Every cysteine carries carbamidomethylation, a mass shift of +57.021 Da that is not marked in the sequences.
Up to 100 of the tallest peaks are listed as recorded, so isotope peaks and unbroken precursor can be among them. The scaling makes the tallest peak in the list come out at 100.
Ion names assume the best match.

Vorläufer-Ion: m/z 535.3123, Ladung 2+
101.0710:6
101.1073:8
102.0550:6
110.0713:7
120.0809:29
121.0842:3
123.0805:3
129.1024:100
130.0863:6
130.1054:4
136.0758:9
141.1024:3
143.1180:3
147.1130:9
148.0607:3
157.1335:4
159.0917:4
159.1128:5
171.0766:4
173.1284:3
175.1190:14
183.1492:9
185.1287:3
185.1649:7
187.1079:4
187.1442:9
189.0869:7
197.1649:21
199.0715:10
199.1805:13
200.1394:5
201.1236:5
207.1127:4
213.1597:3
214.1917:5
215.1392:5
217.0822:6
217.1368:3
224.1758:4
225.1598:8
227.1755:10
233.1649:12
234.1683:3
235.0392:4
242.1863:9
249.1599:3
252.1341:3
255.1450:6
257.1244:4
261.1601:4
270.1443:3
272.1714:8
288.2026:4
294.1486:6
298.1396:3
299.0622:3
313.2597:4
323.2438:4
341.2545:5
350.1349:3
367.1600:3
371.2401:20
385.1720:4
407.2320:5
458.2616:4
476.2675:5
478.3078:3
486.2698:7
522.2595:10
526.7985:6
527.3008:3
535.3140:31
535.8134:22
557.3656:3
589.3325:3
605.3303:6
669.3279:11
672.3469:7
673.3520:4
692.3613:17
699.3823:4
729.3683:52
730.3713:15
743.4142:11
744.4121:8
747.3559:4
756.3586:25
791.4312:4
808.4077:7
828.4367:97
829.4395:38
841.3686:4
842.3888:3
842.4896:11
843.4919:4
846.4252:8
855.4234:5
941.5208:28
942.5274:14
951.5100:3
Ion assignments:
* 175.1190 = y1
* 272.1714 = y2
* 371.2401 = y3
* 486.2698 = y4
* 672.3469 = y5
* 729.3683 = y6
* 828.4367 = y7
* 941.5208 = y8
* 242.1863 = b2
* 341.2545 = b3
* 699.3823 = b6
* 255.1450 = y2-NH3
* 224.1758 = b2-H2O
* 225.1598 = b2-NH3
* 323.2438 = b3-H2O
* 101.1073 = a1
* 214.1917 = a2
* 313.2597 = a3
* 526.7985 = precursor-NH3^2+
* 535.3140 = precursor^2+
* 159.0917 = imm W
* 527.3008 = precursor-NH3^2+ M+1
* 535.8134 = precursor^2+ M+1
* 673.3520 = y5 M+1
* 730.3713 = y6 M+1
* 829.4395 = y7 M+1
* 942.5274 = y8 M+1
Best hit: KIVGWDVPR (99%)
Modifications: none | Formula: C50H80N14O12 | Calculated monoisotopic mass: 1068.6080 Da | Intensity explained: 43% | Cleavages seen: 8 of 8 | Stretches of unproven order: none

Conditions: Proteolytic enzyme: trypsin. Peptides were fragmented with HCD and the spectra were recorded on Orbitrap Exploris 480.